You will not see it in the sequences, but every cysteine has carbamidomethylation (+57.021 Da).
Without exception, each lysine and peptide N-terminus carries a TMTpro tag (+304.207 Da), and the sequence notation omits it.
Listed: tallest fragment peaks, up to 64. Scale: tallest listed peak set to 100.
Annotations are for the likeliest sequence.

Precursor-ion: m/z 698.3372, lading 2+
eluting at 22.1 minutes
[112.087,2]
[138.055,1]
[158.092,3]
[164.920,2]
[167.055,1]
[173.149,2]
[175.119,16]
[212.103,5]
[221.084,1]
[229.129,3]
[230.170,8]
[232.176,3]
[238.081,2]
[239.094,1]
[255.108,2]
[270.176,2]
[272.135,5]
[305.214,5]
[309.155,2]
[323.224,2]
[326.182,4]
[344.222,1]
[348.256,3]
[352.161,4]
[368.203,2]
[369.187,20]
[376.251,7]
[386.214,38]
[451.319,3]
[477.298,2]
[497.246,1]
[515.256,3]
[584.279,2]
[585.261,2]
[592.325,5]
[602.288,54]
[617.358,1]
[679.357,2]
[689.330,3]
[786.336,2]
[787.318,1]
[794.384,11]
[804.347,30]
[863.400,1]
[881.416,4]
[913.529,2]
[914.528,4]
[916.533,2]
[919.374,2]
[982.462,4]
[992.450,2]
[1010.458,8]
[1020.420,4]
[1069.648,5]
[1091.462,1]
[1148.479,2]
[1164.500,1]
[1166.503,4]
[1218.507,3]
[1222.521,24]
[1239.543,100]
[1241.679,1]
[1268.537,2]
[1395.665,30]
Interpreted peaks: imm R-NH3 (112.087); y1-NH3 (158.092); y1 (175.119); internal PN (212.103); y2-NH3 (272.135); intact tag (305.214); a1 (348.256); y3-H2O (368.203); y3-NH3 (369.187); b1 (376.251); y3 (386.214); b2 (477.298); y4-H2O (497.246); y4 (515.256); y5-H2O (584.279); y5-NH3 (585.261); b3 (592.325); y5 (602.288); b4 (679.357); precursor-H2O²⁺ (689.330); y7-H2O (786.336); y7-NH3 (787.318); b5 (794.384); y7 (804.347); b6-H2O (863.400); b6 (881.416); y8 (919.374); a7 (982.462); b7-H2O (992.450); b7 (1010.458); y9 (1020.420); precursor (1395.665)
Plausible peptides: {"ATDSDSEPNR": "99%"}
PTMs: only the fixed ones | Molecular formula: C49[13C]7H91N15[15N]2O24 | Theoretical neutral mass: 1394.6598 Da | Cleavages seen: 8 of 9 | Protein match: FAT atypical cadherin 1 (Fat1, A0A1L1SQU7) | Residues: 2332-2341 | Residues whose order the peaks leave open: P8-N9

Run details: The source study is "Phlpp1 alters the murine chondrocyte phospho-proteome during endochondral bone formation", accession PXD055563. Species: Mus musculus. Experimental condition: material: chondrocytes; extract: total protein (unenriched); fraction: 05. The enzyme used for digestion was trypsin. The mass spectrometer was Orbitrap Fusion Lumos.